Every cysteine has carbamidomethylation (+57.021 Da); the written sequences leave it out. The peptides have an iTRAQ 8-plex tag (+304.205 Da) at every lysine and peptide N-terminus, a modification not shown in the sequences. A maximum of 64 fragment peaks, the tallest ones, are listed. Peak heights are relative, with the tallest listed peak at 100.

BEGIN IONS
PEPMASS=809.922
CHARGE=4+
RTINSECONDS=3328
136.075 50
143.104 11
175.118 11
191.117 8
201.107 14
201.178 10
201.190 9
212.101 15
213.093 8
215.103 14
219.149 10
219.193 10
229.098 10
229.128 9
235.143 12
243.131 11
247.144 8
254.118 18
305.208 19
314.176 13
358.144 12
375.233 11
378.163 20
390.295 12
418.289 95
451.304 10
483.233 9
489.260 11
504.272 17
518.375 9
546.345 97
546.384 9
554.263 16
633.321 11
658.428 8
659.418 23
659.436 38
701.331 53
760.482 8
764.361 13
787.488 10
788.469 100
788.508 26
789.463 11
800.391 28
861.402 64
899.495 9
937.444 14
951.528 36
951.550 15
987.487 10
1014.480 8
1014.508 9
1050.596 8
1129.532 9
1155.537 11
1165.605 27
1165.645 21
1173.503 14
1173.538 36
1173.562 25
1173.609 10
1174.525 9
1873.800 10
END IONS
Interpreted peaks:
- 136.075: Y immonium
- 175.118: y1
- 201.107: internal-PM-CO
- 212.101: internal-PN
- 215.103: internal-VD
- 219.149: internal-VF-CO
- 229.098: internal-PM
- 243.131: internal-LE
- 247.144: internal-VF
- 305.208: intact tag
- 358.144: internal-PME
- 375.233: y3
- 378.163: internal-YVD
- 390.295: a1
- 418.289: b1
- 504.272: y4
- 546.345: b2
- 633.321: y5
- 659.436: b3
- 760.482: a4
- 764.361: y6
- 788.469: b4
- 861.402: y7
- 937.444: y16^2+
- 951.550: b5
- 1050.596: b6
- 1155.537: y10-H2O
- 1165.645: b7
- 1173.562: y10
Best match: LQLEYVDVVFANRPDPNTPMEETVR
Est. probability: 0.99
Formula: C136[13C]7H226N37[15N]O45S
Taxon: Rattus norvegicus

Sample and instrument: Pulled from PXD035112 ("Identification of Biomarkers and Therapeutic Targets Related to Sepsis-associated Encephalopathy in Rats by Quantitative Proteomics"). The specimen is from Rattus norvegicus. Conditions of this sample: strain: Sprague-Dawley; material: whole brain tissue; time: 24 h after surgery; mixed groups: cecal ligation and puncture sepsis and sham surgery. Proteins were proteolysed with trypsin. Spectra were acquired on TripleTOF 5600.